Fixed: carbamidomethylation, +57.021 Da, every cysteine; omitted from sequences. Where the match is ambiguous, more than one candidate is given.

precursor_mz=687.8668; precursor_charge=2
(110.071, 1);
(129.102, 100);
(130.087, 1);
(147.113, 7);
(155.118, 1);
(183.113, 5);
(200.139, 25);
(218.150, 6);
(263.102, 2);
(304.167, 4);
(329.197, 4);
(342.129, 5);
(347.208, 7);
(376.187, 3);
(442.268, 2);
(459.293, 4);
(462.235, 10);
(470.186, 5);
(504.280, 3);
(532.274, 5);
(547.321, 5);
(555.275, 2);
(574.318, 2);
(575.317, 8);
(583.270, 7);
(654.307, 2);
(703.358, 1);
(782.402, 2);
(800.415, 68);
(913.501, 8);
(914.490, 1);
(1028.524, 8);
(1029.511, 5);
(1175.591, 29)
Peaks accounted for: [(147.11, "y1 +K"), (218.15, "y2 +A"), (459.29, "y4 +QL"), (574.32, "y5 +D"), (703.36, "y6 +E"), (800.42, "y7 +P"), (913.50, "y8 +I"), (1028.52, "y9 +D"), (1175.59, "y10 +F"), (200.14, "b2 +AK"), (347.21, "b3 +F"), (462.24, "b4 +D"), (575.32, "b5 +I"), (129.10, "y1-H2O"), (130.09, "y1-NH3"), (442.27, "y4-NH3"), (782.40, "y7-H2O"), (183.11, "b2-NH3"), (329.20, "b3-H2O"), (547.32, "a5"), (263.10, "int FD"), (342.13, "int PED"), (376.19, "int FDI"), (470.19, "int PEDQ"), (504.28, "int KFDI"), (583.27, "int PEDQL"), (654.31, "int PEDQLA")]
Interpretation: AKFDIPEDQLAK
Confidence in the match: 99%
Also possible: none close
PTMs: none | Elemental formula: C62H99N15O20 | Monoisotopic mass: 1373.7191 Da | Error: -0.0 ppm | Share of listed intensity explained: 94% | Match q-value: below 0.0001 | Precursor neutral mass: 1373.719 Da | Order not shown by the fragments: A1-K2, Q9-L10

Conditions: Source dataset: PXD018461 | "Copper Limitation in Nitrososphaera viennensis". Biological source: Nitrososphaera viennensis EN76. The sample: strain: EN76; material: cells; treatment: copper limitation (TETA chelator); time: 13 days; extract: TRIzol protein extract. Protease used: trypsin. Spectrometer: Q Exactive Plus. Fragment peaks have been charge-reduced to 1+ wherever their charge could be determined.